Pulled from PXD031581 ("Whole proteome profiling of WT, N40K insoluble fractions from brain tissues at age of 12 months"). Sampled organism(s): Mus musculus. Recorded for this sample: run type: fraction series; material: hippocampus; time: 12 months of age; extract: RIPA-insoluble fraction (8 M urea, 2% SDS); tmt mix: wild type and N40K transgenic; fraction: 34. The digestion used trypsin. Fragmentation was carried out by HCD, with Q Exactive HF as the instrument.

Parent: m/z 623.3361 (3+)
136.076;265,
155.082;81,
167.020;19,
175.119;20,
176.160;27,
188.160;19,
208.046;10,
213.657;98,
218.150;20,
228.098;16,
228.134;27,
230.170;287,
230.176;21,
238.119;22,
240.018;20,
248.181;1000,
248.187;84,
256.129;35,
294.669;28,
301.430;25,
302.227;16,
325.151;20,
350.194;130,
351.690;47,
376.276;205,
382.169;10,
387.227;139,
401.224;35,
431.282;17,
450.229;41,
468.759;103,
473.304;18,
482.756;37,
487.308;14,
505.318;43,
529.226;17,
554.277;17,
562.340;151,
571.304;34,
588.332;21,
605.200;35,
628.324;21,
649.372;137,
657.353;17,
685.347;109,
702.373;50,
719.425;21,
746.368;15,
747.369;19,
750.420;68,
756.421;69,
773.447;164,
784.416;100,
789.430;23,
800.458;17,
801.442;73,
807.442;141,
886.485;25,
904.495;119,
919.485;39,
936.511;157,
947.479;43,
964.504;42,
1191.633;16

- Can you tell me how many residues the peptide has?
  14 amino acid residues.

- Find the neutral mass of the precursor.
  1866.986 Da = 3 × (m/z − 1.00728).

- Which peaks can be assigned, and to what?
  y1 +K(+229.16) (376.276) | y2 +E (505.318) | y3 +G (562.340) | y4 +S (649.372) | y5 +T (750.420) | y6 +G (807.442) | y7 +P (904.495) | b2 +(+229.16)-SR (473.304) | b3 +N(+0.98) (588.332) | b3++ (294.669) | b5 +GG (702.373) | b5++ (351.690) | b6 +V (801.442) | b6++ (401.224) | b7 +Y (964.504) | b7++ (482.756) | y2-H2O (487.308) | y6-H2O (789.430) | y7-H2O (886.485) | b3-NH3 (571.304) | b4-NH3 (628.324) | b5-NH3 (685.347) | b6-NH3 (784.416) | b7-NH3 (947.479) | a6 (773.447) | a7 (936.511) | PGT-H2O internal (238.119) | PGT internal (256.129) | PGTSGE internal (529.226) | immonium Y (136.076) | cleaved tag (230.170)

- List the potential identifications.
  (+229.16)-SRN(+0.98)GGVYPGTSGEK(+229.16)
Reliability: 99%

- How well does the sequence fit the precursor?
  From the calculated m/z, 623.3353, an error of +1.2 ppm follows.

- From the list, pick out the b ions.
  b2, b3, b5, b6 and b7.